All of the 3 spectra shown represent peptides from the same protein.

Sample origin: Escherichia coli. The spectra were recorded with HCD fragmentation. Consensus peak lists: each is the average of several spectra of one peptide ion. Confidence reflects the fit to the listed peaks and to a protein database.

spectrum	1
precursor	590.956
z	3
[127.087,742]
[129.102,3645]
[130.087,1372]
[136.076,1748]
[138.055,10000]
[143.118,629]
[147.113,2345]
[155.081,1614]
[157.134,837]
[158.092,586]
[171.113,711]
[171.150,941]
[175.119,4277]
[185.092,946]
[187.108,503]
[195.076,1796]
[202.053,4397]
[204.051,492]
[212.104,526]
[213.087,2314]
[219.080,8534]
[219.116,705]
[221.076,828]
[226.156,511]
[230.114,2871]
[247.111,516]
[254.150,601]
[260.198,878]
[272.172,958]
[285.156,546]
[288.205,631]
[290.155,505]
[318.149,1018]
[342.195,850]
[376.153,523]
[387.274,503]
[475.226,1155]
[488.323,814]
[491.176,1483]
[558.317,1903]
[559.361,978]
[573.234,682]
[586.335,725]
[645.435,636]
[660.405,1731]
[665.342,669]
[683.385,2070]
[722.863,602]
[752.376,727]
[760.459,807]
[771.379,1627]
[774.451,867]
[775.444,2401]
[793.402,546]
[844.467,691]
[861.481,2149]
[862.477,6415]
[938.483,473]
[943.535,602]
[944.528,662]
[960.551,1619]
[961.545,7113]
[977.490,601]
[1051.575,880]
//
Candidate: TQPDYDYQDGKSILK
Estimated probability: 0.99
Matched peaks: 147.11 is y1, 260.20 is y2, 645.44 is y6, 760.46 is y7, 1051.58 is y9, 665.34 is y11^2+, 771.38 is y13^2+, 230.11 is b2, 129.10 is y1-H2O, 130.09 is y1-NH3, 212.10 is b2-H2O, 213.09 is b2-NH3, 136.08 is imm(Y)

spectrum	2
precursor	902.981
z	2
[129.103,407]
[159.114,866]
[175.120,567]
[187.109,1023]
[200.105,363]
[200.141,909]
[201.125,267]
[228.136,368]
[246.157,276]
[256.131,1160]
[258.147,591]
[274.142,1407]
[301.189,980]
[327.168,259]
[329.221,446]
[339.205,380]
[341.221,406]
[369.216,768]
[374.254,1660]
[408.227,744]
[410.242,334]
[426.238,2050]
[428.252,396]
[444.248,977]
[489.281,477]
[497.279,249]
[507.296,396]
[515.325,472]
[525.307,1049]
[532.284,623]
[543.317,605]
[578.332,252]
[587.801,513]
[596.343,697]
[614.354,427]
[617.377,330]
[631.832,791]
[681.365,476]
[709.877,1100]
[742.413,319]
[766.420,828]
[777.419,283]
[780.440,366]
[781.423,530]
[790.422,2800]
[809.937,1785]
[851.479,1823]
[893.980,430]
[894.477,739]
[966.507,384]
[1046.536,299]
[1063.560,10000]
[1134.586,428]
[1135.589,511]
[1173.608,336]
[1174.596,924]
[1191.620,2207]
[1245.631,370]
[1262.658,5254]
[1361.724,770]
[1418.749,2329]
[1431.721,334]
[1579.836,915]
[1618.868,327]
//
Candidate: SVSLGVAQPDAYKDKAR
Estimated probability: 0.99
Matched peaks: 175.12 is y1, 246.16 is y2, 374.25 is y3, 489.28 is y4, 617.38 is y5, 780.44 is y6, 851.48 is y7, 966.51 is y8, 1063.56 is y9, 532.28 is y9^2+, 1191.62 is y10, 1262.66 is y11, 631.83 is y11^2+, 1361.72 is y12, 681.37 is y12^2+, 1418.75 is y13, 709.88 is y13^2+, 766.42 is y14^2+, 1618.87 is y15, 809.94 is y15^2+, 187.11 is b2, 274.14 is b3, 444.25 is b5, 543.32 is b6, 614.35 is b7, 742.41 is b8, 1431.72 is b14, 1046.54 is y9-NH3, 1173.61 is y10-H2O, 1174.60 is y10-NH3, 587.80 is y10-NH3^2+, 1245.63 is y11-NH3, 256.13 is b3-H2O, 369.22 is b4-H2O, 426.24 is b5-H2O, 525.31 is b6-H2O, 596.34 is b7-H2O, 159.11 is a2, 515.33 is a6, 893.98 is precursor-H2O^2+, 894.48 is precursor-NH3^2+, 200.11 is internal AQ, 200.14 is internal KA, 201.13 is internal SL, 228.14 is internal GVA, 258.15 is internal SLG, 341.22 is internal LGVA

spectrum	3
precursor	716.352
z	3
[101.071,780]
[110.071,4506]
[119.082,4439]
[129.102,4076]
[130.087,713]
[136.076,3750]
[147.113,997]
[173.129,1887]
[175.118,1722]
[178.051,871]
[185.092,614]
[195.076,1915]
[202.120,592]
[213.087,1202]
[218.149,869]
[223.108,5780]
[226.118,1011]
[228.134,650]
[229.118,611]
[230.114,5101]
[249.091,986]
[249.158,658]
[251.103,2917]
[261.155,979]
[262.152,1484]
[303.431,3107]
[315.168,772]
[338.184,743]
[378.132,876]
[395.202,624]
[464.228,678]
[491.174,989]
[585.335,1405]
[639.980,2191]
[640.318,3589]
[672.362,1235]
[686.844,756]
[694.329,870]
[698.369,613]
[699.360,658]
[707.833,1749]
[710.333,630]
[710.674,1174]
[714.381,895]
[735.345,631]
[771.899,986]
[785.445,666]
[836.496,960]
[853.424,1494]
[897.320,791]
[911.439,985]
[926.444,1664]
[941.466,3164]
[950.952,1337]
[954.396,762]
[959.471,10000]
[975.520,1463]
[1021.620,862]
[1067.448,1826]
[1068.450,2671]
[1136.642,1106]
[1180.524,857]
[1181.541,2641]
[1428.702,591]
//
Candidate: TQPDYDYQDGKSILKGYR
Estimated probability: 0.99
Matched peaks: 175.12 is y1, 338.18 is y2, 395.20 is y3, 262.15 is y4^2+, 836.50 is y7, 1021.62 is y9, 1136.64 is y10, 714.38 is y12^2+, 771.90 is y13^2+, 853.42 is y14^2+, 959.47 is y16^2+, 639.98 is y16^3+, 230.11 is b2, 950.95 is y16-NH3^2+, 213.09 is b2-NH3, 202.12 is a2, 710.67 is precursor-NH3^3+, 491.17 is internal PDYD, 101.07 is imm(Q), 136.08 is imm(Y), 640.32 is y16^3+ isotope

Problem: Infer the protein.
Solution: Uncharacterized protein YggE (yggE, P0ADS6).

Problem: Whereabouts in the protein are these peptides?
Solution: TQPDYDYQDGKSILK (93-107), TQPDYDYQDGKSILKGYR (93-110), SVSLGVAQPDAYKDKAR (142-158).

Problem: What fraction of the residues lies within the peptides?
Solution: 35 of 246 residues, which is 14%.